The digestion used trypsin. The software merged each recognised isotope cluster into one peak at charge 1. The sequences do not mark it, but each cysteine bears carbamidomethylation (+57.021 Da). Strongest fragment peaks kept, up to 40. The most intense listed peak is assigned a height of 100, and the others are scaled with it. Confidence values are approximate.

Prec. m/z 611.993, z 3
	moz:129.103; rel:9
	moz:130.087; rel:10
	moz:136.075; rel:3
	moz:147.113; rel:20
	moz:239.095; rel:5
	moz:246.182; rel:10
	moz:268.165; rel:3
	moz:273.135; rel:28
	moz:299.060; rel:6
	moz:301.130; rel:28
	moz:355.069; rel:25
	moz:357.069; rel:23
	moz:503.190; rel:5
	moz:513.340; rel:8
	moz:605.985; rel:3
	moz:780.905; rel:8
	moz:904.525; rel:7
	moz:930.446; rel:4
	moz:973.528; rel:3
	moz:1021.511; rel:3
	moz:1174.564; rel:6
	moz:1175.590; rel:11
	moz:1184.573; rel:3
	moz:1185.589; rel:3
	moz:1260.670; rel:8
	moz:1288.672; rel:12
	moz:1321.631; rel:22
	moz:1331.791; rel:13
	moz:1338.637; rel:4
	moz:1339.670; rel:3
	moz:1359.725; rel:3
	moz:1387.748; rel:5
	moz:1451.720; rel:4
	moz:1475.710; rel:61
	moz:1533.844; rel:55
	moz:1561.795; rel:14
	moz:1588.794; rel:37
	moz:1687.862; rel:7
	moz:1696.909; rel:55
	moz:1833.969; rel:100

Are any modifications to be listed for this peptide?
None.

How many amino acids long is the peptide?
It has 16 residues.

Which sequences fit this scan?
HYSDLASRPFFPGLVK
Certainty: confident, 99%

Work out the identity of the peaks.
y1-H2O at 129.10 | y1-NH3 at 130.09 | imm Y at 136.08 | y1 at 147.11 | y2 at 246.18 | internal-PGL at 268.17 | a2 at 273.14 | b2 at 301.13 | b4 at 503.19 | y5 at 513.34 | precursor-H2O+++ at 605.99 | y8 at 904.53 | b8 at 930.45 | b10 at 1174.56 | b11 at 1321.63 | y12 at 1331.79 | b13 at 1475.71 | y14 at 1533.84 | b14 at 1588.79 | b15 at 1687.86 | y15 at 1696.91 | precursor at 1833.97

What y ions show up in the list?
y1, y2, y5, y8, y12, y14 and y15.

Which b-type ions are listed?
b2, b4, b8, b10, b11, b13, b14 and b15.

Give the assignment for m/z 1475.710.
Peak at m/z 1475.710, assigned b13: the first 13 residues (HYSDLASRPFFPG), charge 1+.

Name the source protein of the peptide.
Nucleoside diphosphate kinase (LOC113492544, A0A7E5VC21, Trichoplusia ni), residues 75 to 90.